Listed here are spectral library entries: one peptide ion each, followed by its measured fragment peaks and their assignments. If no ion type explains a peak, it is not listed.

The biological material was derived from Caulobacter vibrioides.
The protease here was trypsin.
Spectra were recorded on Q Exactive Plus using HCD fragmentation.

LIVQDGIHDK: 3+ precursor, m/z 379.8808
86.097; 1.000 = imm(L/I)
199.180; 0.314 = a2
110.072; 0.119 = imm(H)
684.332; 0.114 = y6
399.197; 0.101 = y3
185.164; 0.096 = internal IV-28
398.186; 0.092 = y7-17^2
795.362; 0.072 = y7-17
84.081; 0.068 = imm(K-17)
569.302; 0.058 = y5
253.093; 0.057 = internal HD
262.141; 0.052 = y2
147.113; 0.048 = y1
129.102; 0.041 = y1-18
227.175; 0.039 = b2
812.383; 0.038 = y7
397.691; 0.037 = y7-18^2
228.135; 0.033 = internal VQ
423.199; 0.031 = internal DGIH
130.087; 0.030 = y1-17
84.045; 0.028 = imm(Q-17)
213.160; 0.017 = internal IV
406.698; 0.017 = y7^2
456.231; 0.014 = y8^2
101.072; 0.013 = imm(Q)
Probability: 99%

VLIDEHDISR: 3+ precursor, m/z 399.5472
86.097; 1.000 = imm(L/I)
185.165; 0.413 = a2
436.198; 0.271 = y7^2
314.163; 0.246 = y5^2
490.262; 0.213 = y4
871.394; 0.209 = y7
199.180; 0.200 = internal LI-28
369.680; 0.193 = y6-18^2
492.741; 0.182 = y8^2
110.072; 0.153 = imm(H)
627.322; 0.137 = y5
375.235; 0.130 = y3
378.684; 0.129 = y6^2
175.119; 0.103 = y1
756.363; 0.095 = y6
213.160; 0.090 = b2
229.118; 0.079 = internal ID
262.151; 0.078 = y2
549.283; 0.033 = y9^2
201.123; 0.031 = internal IS
227.175; 0.024 = internal LI
84.045; 0.022 = imm(E-18)
483.732; 0.022 = y8-18^2
183.113; 0.016 = internal IS-18
102.056; 0.015 = imm(E)
Probability: 99%

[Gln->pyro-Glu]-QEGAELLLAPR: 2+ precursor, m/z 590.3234
86.097; 1.000 = imm(L/I)
343.209; 0.933 = y3
569.374; 0.810 = y5
498.182; 0.696 = b5
682.464; 0.683 = y6
272.171; 0.559 = y2
456.292; 0.552 = y4
369.141; 0.314 = b4
298.103; 0.306 = b3
341.143; 0.258 = a4
611.267; 0.234 = b6
811.497; 0.188 = y7
Probability: 99%

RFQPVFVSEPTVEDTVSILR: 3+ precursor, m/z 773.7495
1090.561; 1.000 = b9
1229.666; 0.917 = y11
932.501; 0.594 = y8
488.319; 0.287 = y4
1062.568; 0.271 = a9
628.355; 0.269 = b5
775.412; 0.264 = b6
181.097; 0.257 = internal PT-18
803.466; 0.252 = y7
432.236; 0.246 = b3
688.432; 0.214 = y6
961.520; 0.198 = b8
199.108; 0.159 = internal PT
Probability: 99%